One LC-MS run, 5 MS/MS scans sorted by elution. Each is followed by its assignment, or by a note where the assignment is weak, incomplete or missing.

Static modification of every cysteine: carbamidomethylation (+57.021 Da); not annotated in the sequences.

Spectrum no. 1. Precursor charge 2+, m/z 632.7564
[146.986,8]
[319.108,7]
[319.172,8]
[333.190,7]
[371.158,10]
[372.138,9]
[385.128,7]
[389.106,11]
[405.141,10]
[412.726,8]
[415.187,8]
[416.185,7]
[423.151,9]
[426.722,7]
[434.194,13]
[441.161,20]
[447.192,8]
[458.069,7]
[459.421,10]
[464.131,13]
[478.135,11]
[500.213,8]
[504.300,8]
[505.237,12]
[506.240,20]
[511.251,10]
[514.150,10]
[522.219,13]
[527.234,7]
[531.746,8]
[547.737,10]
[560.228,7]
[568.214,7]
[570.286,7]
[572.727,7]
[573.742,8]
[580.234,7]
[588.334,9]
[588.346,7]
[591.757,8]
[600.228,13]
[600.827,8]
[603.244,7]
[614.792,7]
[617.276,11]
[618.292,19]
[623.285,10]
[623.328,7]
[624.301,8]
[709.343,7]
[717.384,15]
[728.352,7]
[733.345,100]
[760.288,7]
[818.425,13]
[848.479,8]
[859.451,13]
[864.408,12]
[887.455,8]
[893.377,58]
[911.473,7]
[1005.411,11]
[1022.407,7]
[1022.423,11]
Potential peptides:
1. [+42.0106]-EAECVEADSGR	85%
Molecular formula: C48H77N15O23S | Theoretical neutral mass: 1263.5037 Da | Precursor mass error: -4.3 ppm | Backbone bonds with an ion: 6 of 10
What each peak is:
[146.986,8] (?)
[319.108,7] (?)
[319.172,8] (y3)
[333.190,7] (?)
[371.158,10] (?)
[372.138,9] (b3)
[385.128,7] (?)
[389.106,11] (?)
[405.141,10] (?)
[412.726,8] (?)
[415.187,8] (?)
[416.185,7] (y4-H2O)
[423.151,9] (?)
[426.722,7] (?)
[434.194,13] (y4)
[441.161,20] (?)
[447.192,8] (y8++)
[458.069,7] (?)
[459.421,10] (?)
[464.131,13] (?)
[478.135,11] (?)
[500.213,8] (?)
[504.300,8] (?)
[505.237,12] (y5)
[506.240,20] (?)
[511.251,10] (?)
[514.150,10] (?)
[522.219,13] (?)
[527.234,7] (?)
[531.746,8] (?)
[547.737,10] (?)
[560.228,7] (?)
[568.214,7] (?)
[570.286,7] (?)
[572.727,7] (?)
[573.742,8] (?)
[580.234,7] (?)
[588.334,9] (?)
[588.346,7] (?)
[591.757,8] (?)
[600.228,13] (?)
[600.827,8] (?)
[603.244,7] (?)
[614.792,7] (?)
[617.276,11] (?)
[618.292,19] (?)
[623.285,10] (?)
[623.328,7] (?)
[624.301,8] (?)
[709.343,7] (?)
[717.384,15] (?)
[728.352,7] (?)
[733.345,100] (y7)
[760.288,7] (b6)
[818.425,13] (?)
[848.479,8] (?)
[859.451,13] (?)
[864.408,12] (?)
[887.455,8] (?)
[893.377,58] (y8)
[911.473,7] (?)
[1005.411,11] (?)
[1022.407,7] (?)
[1022.423,11] (y9)

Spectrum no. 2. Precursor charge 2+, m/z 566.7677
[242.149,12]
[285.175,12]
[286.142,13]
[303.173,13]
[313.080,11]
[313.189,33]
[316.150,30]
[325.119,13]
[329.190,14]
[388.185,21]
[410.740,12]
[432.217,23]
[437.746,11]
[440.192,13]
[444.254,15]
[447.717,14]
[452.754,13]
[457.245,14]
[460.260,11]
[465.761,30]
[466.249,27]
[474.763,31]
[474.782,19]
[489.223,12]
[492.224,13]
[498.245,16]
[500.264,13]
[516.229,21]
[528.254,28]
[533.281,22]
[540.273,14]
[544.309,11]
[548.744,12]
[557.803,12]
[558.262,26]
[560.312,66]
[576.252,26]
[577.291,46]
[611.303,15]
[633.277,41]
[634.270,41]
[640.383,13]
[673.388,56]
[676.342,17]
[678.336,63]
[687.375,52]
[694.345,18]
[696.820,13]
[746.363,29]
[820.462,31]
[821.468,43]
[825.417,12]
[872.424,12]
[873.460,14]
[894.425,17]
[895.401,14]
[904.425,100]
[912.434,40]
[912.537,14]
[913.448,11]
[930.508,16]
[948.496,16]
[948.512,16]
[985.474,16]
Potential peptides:
1. [+42.0106]-SVSALGSCGPR	75%
What each peak is:
[242.149,12] (internal ALG)
[285.175,12] (?)
[286.142,13] (?)
[303.173,13] (?)
[313.080,11] (?)
[313.189,33] (?)
[316.150,30] (b3)
[325.119,13] (?)
[329.190,14] (y3)
[388.185,21] (?)
[410.740,12] (?)
[432.217,23] (?)
[437.746,11] (?)
[440.192,13] (?)
[444.254,15] (?)
[447.717,14] (?)
[452.754,13] (?)
[457.245,14] (?)
[460.260,11] (?)
[465.761,30] (?)
[466.249,27] (?)
[474.763,31] (?)
[474.782,19] (?)
[489.223,12] (y4)
[492.224,13] (?)
[498.245,16] (?)
[500.264,13] (b5)
[516.229,21] (?)
[528.254,28] (?)
[533.281,22] (?)
[540.273,14] (?)
[544.309,11] (?)
[548.744,12] (?)
[557.803,12] (?)
[558.262,26] (parent-NH3++)
[560.312,66] (?)
[576.252,26] (y5)
[577.291,46] (?)
[611.303,15] (?)
[633.277,41] (y6)
[634.270,41] (?)
[640.383,13] (?)
[673.388,56] (?)
[676.342,17] (?)
[678.336,63] (?)
[687.375,52] (?)
[694.345,18] (?)
[696.820,13] (?)
[746.363,29] (y7)
[820.462,31] (?)
[821.468,43] (?)
[825.417,12] (?)
[872.424,12] (?)
[873.460,14] (?)
[894.425,17] (?)
[895.401,14] (?)
[904.425,100] (y9)
[912.434,40] (?)
[912.537,14] (?)
[913.448,11] (?)
[930.508,16] (?)
[948.496,16] (?)
[948.512,16] (?)
[985.474,16] (y10-H2O)

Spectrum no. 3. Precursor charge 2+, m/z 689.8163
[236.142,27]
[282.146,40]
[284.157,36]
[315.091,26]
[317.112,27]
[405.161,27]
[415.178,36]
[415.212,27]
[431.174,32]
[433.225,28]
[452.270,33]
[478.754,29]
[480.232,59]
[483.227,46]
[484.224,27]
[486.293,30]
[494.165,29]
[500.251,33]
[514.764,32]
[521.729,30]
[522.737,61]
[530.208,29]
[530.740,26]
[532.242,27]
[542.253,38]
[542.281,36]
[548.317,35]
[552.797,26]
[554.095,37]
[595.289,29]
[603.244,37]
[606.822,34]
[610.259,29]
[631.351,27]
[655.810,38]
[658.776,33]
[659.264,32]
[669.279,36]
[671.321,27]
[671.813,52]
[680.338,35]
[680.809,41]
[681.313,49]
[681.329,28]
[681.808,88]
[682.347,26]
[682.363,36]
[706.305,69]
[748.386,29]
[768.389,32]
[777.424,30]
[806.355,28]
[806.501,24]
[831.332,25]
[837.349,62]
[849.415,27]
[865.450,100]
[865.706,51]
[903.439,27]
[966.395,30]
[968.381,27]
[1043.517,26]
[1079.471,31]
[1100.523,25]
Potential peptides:
1. [+42.0106]-EKLEMEMEAAR	25%
2. EK[+42.0106]LEMEMEAAR	5%
What each peak is for the leading candidate:
[236.142,27] (?)
[282.146,40] (b2-H2O)
[284.157,36] (?)
[315.091,26] (?)
[317.112,27] (?)
[405.161,27] (?)
[415.178,36] (?)
[415.212,27] (?)
[431.174,32] (?)
[433.225,28] (?)
[452.270,33] (?)
[478.754,29] (?)
[480.232,59] (?)
[483.227,46] (?)
[484.224,27] (?)
[486.293,30] (?)
[494.165,29] (?)
[500.251,33] (?)
[514.764,32] (?)
[521.729,30] (?)
[522.737,61] (?)
[530.208,29] (?)
[530.740,26] (?)
[532.242,27] (?)
[542.253,38] (?)
[542.281,36] (b4)
[548.317,35] (?)
[552.797,26] (?)
[554.095,37] (?)
[595.289,29] (y10-H2O++)
[603.244,37] (?)
[606.822,34] (?)
[610.259,29] (?)
[631.351,27] (?)
[655.810,38] (?)
[658.776,33] (?)
[659.264,32] (?)
[669.279,36] (?)
[671.321,27] (?)
[671.813,52] (?)
[680.338,35] (?)
[680.809,41] (parent-H2O++)
[681.313,49] (parent-NH3++)
[681.329,28] (?)
[681.808,88] (?)
[682.347,26] (?)
[682.363,36] (?)
[706.305,69] (y6)
[748.386,29] (?)
[768.389,32] (?)
[777.424,30] (?)
[806.355,28] (?)
[806.501,24] (?)
[831.332,25] (?)
[837.349,62] (y7)
[849.415,27] (?)
[865.450,100] (?)
[865.706,51] (?)
[903.439,27] (?)
[966.395,30] (y8)
[968.381,27] (?)
[1043.517,26] (?)
[1079.471,31] (y9)
[1100.523,25] (?)

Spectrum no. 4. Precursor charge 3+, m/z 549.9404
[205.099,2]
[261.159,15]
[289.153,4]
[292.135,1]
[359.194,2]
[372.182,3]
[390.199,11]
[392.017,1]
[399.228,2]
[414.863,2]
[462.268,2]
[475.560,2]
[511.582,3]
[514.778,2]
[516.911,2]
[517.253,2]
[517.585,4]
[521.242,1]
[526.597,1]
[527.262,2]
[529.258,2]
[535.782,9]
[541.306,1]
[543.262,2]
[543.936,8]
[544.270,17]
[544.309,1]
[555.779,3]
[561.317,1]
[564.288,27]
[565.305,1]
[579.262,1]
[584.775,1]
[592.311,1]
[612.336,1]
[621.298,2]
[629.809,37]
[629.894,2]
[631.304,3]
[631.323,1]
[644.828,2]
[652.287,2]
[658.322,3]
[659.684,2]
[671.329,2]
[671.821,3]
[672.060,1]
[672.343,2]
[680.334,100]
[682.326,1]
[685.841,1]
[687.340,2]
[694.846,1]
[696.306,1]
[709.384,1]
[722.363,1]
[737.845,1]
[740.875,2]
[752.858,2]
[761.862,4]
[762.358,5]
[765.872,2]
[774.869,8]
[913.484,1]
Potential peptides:
1. [+26.0157]-VYTMGPPREELSSR	70%
What each peak is:
[205.099,2] (?)
[261.159,15] (a2)
[289.153,4] (b2)
[292.135,1] (?)
[359.194,2] (?)
[372.182,3] (?)
[390.199,11] (b3)
[392.017,1] (?)
[399.228,2] (?)
[414.863,2] (?)
[462.268,2] (y4)
[475.560,2] (?)
[511.582,3] (?)
[514.778,2] (?)
[516.911,2] (?)
[517.253,2] (?)
[517.585,4] (?)
[521.242,1] (b4)
[526.597,1] (?)
[527.262,2] (y9-NH3++)
[529.258,2] (b9++)
[535.782,9] (y9++)
[541.306,1] (?)
[543.262,2] (?)
[543.936,8] (parent-H2O+++)
[544.270,17] (parent-NH3+++)
[544.309,1] (?)
[555.779,3] (y10-NH3++)
[561.317,1] (?)
[564.288,27] (y10++)
[565.305,1] (?)
[579.262,1] (?)
[584.775,1] (b10-H2O++)
[592.311,1] (?)
[612.336,1] (?)
[621.298,2] (y11-NH3++)
[629.809,37] (y11++)
[629.894,2] (?)
[631.304,3] (?)
[631.323,1] (?)
[644.828,2] (?)
[652.287,2] (?)
[658.322,3] (?)
[659.684,2] (?)
[671.329,2] (y12-H2O++)
[671.821,3] (y12-NH3++)
[672.060,1] (?)
[672.343,2] (?)
[680.334,100] (y12++)
[682.326,1] (?)
[685.841,1] (?)
[687.340,2] (?)
[694.846,1] (?)
[696.306,1] (?)
[709.384,1] (?)
[722.363,1] (?)
[737.845,1] (?)
[740.875,2] (?)
[752.858,2] (y13-H2O++)
[761.862,4] (y13++)
[762.358,5] (y13++ isotope)
[765.872,2] (?)
[774.869,8] (?)
[913.484,1] (?)

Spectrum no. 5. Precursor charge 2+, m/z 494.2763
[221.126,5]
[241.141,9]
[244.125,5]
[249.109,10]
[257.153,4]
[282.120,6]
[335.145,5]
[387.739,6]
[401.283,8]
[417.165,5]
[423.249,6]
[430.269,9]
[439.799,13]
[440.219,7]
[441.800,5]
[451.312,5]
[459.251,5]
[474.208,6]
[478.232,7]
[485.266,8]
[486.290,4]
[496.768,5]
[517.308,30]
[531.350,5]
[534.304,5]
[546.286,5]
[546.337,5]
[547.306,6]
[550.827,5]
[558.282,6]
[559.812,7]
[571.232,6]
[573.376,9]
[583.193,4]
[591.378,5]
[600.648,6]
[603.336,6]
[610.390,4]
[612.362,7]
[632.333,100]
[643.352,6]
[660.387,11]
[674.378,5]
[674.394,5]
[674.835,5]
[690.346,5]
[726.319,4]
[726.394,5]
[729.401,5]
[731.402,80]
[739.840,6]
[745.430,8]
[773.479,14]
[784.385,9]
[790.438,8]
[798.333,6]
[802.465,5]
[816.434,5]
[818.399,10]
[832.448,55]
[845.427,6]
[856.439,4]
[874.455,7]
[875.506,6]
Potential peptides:
1. [+42.0106]-LTVDSAIAR	85%
Molecular formula: C42H74N12O15 | Theoretical neutral mass: 986.5397 Da | Precursor mass error: -1.6 ppm | Backbone bonds with an ion: 5 of 8 | Source protein: Desmoplakin (DSP, P15924) | Residues: 2067-2075
What each peak is:
[221.126,5] (?)
[241.141,9] (?)
[244.125,5] (?)
[249.109,10] (?)
[257.153,4] (b2)
[282.120,6] (?)
[335.145,5] (?)
[387.739,6] (?)
[401.283,8] (?)
[417.165,5] (?)
[423.249,6] (?)
[430.269,9] (y4)
[439.799,13] (?)
[440.219,7] (?)
[441.800,5] (?)
[451.312,5] (?)
[459.251,5] (?)
[474.208,6] (?)
[478.232,7] (?)
[485.266,8] (parent-H2O++)
[486.290,4] (?)
[496.768,5] (?)
[517.308,30] (y5)
[531.350,5] (?)
[534.304,5] (?)
[546.286,5] (?)
[546.337,5] (?)
[547.306,6] (?)
[550.827,5] (?)
[558.282,6] (b5)
[559.812,7] (?)
[571.232,6] (?)
[573.376,9] (?)
[583.193,4] (?)
[591.378,5] (?)
[600.648,6] (?)
[603.336,6] (?)
[610.390,4] (?)
[612.362,7] (?)
[632.333,100] (y6)
[643.352,6] (?)
[660.387,11] (?)
[674.378,5] (?)
[674.394,5] (?)
[674.835,5] (?)
[690.346,5] (?)
[726.319,4] (?)
[726.394,5] (?)
[729.401,5] (?)
[731.402,80] (y7)
[739.840,6] (?)
[745.430,8] (?)
[773.479,14] (?)
[784.385,9] (?)
[790.438,8] (?)
[798.333,6] (?)
[802.465,5] (?)
[816.434,5] (?)
[818.399,10] (?)
[832.448,55] (y8)
[845.427,6] (?)
[856.439,4] (?)
[874.455,7] (?)
[875.506,6] (?)

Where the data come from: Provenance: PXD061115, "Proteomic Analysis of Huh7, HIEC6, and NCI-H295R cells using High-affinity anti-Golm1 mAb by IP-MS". Species of origin: Homo sapiens. Immunoprecipitation coupled to mass spectrometry was used to find proteins interacting with Golm1 (GP73). A high-affinity anti-Golm1 monoclonal antibody or control IgG was used to pull down proteins from human cell line lysates, and proteins enriched in or exclusive to the Golm1 pull-down were considered putative partners. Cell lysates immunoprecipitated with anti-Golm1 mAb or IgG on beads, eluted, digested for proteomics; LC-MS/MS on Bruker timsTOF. Sample details: strain: HIEC-6; treatment: control IgG pull-down; extract: immunoprecipitation. The proteins underwent trypsin digestion. Data acquired on Bruker Daltonics timsTOF series.